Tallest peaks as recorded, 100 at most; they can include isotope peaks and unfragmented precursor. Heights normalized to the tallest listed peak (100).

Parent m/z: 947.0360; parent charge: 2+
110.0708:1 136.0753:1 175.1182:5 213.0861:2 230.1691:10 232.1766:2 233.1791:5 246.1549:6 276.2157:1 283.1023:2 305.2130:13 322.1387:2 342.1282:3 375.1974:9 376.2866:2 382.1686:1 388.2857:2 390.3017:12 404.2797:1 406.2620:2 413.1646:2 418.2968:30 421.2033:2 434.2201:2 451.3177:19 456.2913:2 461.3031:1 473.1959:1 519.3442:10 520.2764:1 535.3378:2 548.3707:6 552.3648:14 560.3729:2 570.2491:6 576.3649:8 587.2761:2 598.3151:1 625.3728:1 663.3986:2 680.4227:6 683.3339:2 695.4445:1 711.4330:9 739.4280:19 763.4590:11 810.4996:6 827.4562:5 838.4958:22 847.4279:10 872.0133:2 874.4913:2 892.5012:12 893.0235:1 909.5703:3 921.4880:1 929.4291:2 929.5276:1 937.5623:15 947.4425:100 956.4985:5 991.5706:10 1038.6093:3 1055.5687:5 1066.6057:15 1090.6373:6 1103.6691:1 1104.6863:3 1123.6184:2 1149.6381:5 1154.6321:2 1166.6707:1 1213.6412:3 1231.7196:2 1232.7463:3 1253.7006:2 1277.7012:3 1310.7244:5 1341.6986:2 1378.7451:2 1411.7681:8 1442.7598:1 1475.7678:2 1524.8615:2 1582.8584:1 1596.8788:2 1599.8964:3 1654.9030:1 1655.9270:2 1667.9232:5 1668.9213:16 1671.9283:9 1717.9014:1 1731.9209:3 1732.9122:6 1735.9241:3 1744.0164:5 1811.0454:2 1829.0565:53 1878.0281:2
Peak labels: [(451.3177, "y1"), (552.3648, "y2"), (680.4227, "y3"), (827.4562, "y4"), (956.4985, "y5"), (1055.5687, "y6"), (1154.6321, "y7"), (1475.7678, "y10"), (418.2968, "b1"), (519.3442, "b2"), (576.3649, "b3"), (739.4280, "b4"), (838.4958, "b5"), (937.5623, "b6"), (1066.6057, "b7"), (1213.6412, "b8"), (1341.6986, "b9"), (535.3378, "y2-NH3"), (663.3986, "y3-NH3"), (763.4590, "y4-CH4SO"), (892.5012, "y5-CH4SO"), (991.5706, "y6-CH4SO"), (1090.6373, "y7-CH4SO"), (1253.7006, "y8-CH4SO"), (1310.7244, "y9-CH4SO"), (1411.7681, "y10-CH4SO"), (1149.6381, "b8-CH4SO"), (1277.7012, "b9-CH4SO"), (1378.7451, "b10-CH4SO"), (390.3017, "a1"), (548.3707, "a3"), (711.4330, "a4"), (810.4996, "a5"), (909.5703, "a6"), (1038.6093, "a7"), (322.1387, "TGY internal"), (421.2033, "TGYV internal"), (136.0753, "immonium Y"), (305.2130, "whole tag")]
Proposed sequence: (+304.21)-ITGYVVEM(+15.99)QTK(+304.21)
Est. probability: 99%
PTMs: a TMTpro tag on the N-terminus, oxidation on M8 and a TMTpro tag on K11 | Calculated mass: 1892.0574 Da | Error: +0.0 ppm | Bonds covered: 10 of 10 | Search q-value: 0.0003 | Source protein: Titin (Ttn, A2ASS6) | Order not shown by the fragments: none

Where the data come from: Sampled organism(s): Mus musculus. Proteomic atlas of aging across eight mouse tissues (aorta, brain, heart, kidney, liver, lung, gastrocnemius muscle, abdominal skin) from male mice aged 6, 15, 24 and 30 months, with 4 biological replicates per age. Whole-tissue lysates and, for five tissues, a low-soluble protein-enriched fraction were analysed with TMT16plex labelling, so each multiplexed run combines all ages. Sample details: strain: C57BL/6J; genotype: wild type; mixed in run: ages 6, 15, 24 and 30 months. enzyme=trypsin. The measurements were made on Orbitrap Fusion Lumos.